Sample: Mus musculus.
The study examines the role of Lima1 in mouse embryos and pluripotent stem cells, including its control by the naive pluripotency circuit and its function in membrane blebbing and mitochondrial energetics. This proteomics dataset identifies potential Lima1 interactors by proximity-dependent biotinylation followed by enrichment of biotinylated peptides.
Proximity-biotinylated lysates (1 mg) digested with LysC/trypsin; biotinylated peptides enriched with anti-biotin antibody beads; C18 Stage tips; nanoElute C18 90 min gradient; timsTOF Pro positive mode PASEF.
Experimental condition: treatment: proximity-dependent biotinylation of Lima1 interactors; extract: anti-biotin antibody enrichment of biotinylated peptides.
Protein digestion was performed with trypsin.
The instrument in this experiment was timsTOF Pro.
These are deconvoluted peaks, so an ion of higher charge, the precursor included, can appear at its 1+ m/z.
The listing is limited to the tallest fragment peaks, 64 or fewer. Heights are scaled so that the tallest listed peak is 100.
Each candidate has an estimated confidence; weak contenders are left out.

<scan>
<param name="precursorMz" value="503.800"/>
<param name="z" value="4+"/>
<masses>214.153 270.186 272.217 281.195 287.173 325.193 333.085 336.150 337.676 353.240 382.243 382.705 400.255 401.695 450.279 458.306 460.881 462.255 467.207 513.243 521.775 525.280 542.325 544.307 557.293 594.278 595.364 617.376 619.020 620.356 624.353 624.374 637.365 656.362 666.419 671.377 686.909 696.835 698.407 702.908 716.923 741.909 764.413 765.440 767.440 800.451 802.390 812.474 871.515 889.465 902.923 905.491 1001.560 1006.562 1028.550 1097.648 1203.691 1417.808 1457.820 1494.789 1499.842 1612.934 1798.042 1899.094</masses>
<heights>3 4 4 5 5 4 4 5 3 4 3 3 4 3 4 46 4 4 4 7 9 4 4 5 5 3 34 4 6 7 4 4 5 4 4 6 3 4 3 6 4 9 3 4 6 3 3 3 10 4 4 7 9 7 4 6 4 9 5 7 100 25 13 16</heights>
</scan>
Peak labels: 1499.842 = y12 | 458.306 = y4 | 595.364 = y5 | 1612.934 = y13 | 1899.094 = y16 | 1798.042 = y15 | 871.515 = y7 | 741.909 = y12-17^2 | 1417.808 = b12 | 287.173 = internal TGK | 400.255 = b4 | 382.243 = b4-18
Leading candidate: LTGKLPFREVYLHAIVR, 0.90
Modifications: none
Chemical formula: C95H154N26O22
Theoretical neutral mass: 2011.1731 Da
Bond coverage: 7 of 16
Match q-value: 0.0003
Protein's organism: Mus musculus